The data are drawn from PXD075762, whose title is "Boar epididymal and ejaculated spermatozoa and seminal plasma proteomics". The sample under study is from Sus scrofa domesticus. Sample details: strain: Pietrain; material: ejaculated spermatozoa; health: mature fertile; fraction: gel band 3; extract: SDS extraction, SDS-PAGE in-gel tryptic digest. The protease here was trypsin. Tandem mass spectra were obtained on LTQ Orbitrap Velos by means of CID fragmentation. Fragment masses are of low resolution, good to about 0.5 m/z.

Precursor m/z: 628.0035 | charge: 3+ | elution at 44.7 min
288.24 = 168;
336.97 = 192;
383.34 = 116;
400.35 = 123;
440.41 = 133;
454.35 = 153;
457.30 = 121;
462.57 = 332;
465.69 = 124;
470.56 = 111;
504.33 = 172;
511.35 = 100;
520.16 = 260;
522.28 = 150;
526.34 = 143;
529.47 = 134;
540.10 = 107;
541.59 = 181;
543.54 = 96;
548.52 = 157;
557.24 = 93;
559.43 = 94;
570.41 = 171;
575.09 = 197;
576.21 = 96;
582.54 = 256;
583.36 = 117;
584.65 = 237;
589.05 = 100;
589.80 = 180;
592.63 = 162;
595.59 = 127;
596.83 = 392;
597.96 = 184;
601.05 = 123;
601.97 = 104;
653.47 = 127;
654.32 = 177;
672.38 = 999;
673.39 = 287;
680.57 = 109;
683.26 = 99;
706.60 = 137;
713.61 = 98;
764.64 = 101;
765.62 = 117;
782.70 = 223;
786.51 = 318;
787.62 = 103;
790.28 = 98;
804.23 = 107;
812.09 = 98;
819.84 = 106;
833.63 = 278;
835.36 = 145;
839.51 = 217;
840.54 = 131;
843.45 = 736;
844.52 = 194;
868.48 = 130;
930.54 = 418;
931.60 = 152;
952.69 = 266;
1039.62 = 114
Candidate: LKTNPVEGLSGNPADLEK
Chance of being right: 99%
Modified residues: none
Molecular formula: C81H136N22O29
Backbone bonds with an ion: 10 of 17
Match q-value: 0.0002
Peaks accounted for: 672.38: y6, 843.45: y8, 930.54: y9, 596.83: b12-H2O^2+, 786.51: y7, 673.39: y6 isotope, 952.69: b9, 839.51: b8, 844.52: y8 isotope, 654.32: b13^2+ or y6-H2O, 504.33: y4, 931.60: y9 isotope, 522.28: y10^2+, 840.54: b8 isotope, 868.48: b17^2+, 653.47: b6, 457.30: b4, 1039.62: b10, 804.23: b16^2+, 787.62: y7 isotope, 713.61: y14^2+